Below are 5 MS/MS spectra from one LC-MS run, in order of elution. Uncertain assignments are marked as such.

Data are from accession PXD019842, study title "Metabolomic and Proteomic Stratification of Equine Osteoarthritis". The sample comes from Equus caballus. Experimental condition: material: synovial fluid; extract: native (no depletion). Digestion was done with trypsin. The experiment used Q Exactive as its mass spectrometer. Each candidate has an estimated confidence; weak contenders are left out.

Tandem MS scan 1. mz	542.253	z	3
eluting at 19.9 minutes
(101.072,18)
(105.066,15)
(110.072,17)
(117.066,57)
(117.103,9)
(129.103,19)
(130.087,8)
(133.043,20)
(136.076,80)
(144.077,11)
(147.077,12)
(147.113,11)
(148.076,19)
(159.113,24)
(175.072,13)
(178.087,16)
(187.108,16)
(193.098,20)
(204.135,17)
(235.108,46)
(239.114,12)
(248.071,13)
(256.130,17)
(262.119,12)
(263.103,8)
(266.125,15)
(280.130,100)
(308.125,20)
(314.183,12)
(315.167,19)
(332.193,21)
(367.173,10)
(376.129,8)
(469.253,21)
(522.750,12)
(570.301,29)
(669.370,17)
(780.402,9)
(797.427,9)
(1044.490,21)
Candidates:
* (cam)-SYSSVSC(cam)QVTHQGK, 70%
Annotation: a2 at 280.130; imm(Y) at 136.076; a1 at 117.066; y5 at 570.301; y3 at 332.193; y4 at 469.253; y9 at 1044.490; imm(C(cam)) at 133.043; b2 at 308.125; y3-NH3 at 315.167; y1-H2O at 129.103; imm(Q) at 101.072; y6 at 669.370; y2 at 204.135; imm(H) at 110.072; y2-NH3 at 187.108; int. HQ at 266.125; int. SC(cam) at 248.071; int. SS at 175.072; y3-H2O at 314.183; int. TH at 239.114; int. SS-CO at 147.077; y9^2+ at 522.750; y1 at 147.113; int. THQ at 367.173; y7 at 797.427; y7-NH3 at 780.402; y1-NH3 at 130.087; int. SC(cam)Q at 376.129

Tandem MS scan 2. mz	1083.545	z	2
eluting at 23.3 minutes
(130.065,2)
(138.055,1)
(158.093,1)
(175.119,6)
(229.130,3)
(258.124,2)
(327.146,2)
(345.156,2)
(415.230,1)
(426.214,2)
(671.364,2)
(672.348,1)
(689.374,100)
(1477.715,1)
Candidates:
* PPGSGWPRLAPGSGC(cam)ALC(cam)AVR, 25%
Annotation: y6 at 689.374; y1 at 175.119; int. C(cam)AL at 345.156; b15 at 1477.715; y6-NH3 at 672.348; y1-NH3 at 158.093

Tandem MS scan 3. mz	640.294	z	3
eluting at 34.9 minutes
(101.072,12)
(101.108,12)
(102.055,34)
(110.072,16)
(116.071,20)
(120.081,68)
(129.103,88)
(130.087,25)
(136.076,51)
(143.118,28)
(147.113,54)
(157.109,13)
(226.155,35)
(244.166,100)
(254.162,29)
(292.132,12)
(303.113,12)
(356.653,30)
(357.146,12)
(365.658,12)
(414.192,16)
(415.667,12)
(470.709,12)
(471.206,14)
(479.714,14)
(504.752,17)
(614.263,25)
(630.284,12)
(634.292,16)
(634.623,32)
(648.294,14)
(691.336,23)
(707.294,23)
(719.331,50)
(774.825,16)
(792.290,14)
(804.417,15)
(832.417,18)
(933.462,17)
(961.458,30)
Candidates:
* RPC(cam)FSALELDEGYVPK + a calcium ion in place of two protons (+37.947 Da) (site open), 90%
Annotation: y2 at 244.166; y1-H2O at 129.103; imm(F) at 120.081; y1 at 147.113; imm(Y) at 136.076; b6 at 719.331; y2-H2O at 226.155; imm(E) at 102.055; p-NH3^3+ at 634.623; b8 at 961.458; b2 at 254.162; b10^2+ at 614.263; y1-NH3 at 130.087; a6 at 691.336; b12^2+ at 707.294; b7 at 832.417; a8 at 933.462; b3 at 414.192; p-H2O^3+ at 634.292; a7 at 804.417; y8^2+ at 479.714; b5 at 648.294; y8-NH3^2+ at 471.206; b5-H2O at 630.284; y8-H2O^2+ at 470.709; imm(K) at 101.108

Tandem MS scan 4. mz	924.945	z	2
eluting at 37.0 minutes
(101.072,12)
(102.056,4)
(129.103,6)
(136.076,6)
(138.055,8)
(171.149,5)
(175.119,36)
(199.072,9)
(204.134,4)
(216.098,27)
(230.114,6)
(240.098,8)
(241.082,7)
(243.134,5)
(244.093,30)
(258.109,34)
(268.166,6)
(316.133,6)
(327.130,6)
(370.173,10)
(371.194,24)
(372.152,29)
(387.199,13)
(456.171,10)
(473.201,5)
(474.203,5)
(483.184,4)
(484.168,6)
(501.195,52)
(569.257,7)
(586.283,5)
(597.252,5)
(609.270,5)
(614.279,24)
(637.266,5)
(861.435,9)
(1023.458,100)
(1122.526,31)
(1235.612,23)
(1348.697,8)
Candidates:
* (cam)-GEQELLVPMSSAYPDR, 55%
* GE(cam)QELLVPMSSAYPDR, 15%
Annotation (first sequence): y9 at 1023.458; b4 at 501.195; y1 at 175.119; int. EQ at 258.109; y10 at 1122.526; b2 at 244.093; b3 at 372.152; a2 at 216.098; int. QEL at 371.194; b5 at 614.279; y11 at 1235.612; y3 at 387.199; imm(Q) at 101.072; y3-NH3 at 370.173; y12 at 1348.697; int. EQ-H2O at 240.098; imm(Y) at 136.076; b4-NH3 at 484.168; int. EQ-CO at 230.114; int. PMS at 316.133; int. PMSSA at 474.203; a4 at 473.201; a5 at 586.283; int. EL at 243.134; b5-NH3 at 597.252; int. PMSSAY at 637.266; b4-H2O at 483.184; imm(E) at 102.056

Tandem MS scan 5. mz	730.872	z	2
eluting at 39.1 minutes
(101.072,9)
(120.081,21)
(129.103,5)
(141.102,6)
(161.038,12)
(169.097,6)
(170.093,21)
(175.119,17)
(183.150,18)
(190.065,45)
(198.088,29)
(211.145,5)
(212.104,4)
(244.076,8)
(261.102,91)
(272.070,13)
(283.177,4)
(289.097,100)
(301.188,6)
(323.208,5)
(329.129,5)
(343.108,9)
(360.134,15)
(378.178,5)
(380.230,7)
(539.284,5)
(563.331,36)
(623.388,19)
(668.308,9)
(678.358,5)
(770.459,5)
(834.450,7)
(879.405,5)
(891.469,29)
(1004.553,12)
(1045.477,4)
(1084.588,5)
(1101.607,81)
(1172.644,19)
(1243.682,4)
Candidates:
* (cam)-C(cam)AAPLGGVDFQLR, 70%
Annotation: b2 at 289.097; a2 at 261.102; y10 at 1101.607; a1 at 190.065; y4 at 563.331; y8 at 891.469; imm(F) at 120.081; y11 at 1172.644; int. PL-CO at 183.150; y1 at 175.119; b3 at 360.134; y9 at 1004.553; imm(Q) at 101.072; y7 at 834.450; int. AP at 169.097; int. AP-CO at 141.102; int. PL at 211.145; y10-NH3 at 1084.588; y5 at 678.358; int. PLGGVD at 539.284; y12 at 1243.682; b10 at 1045.477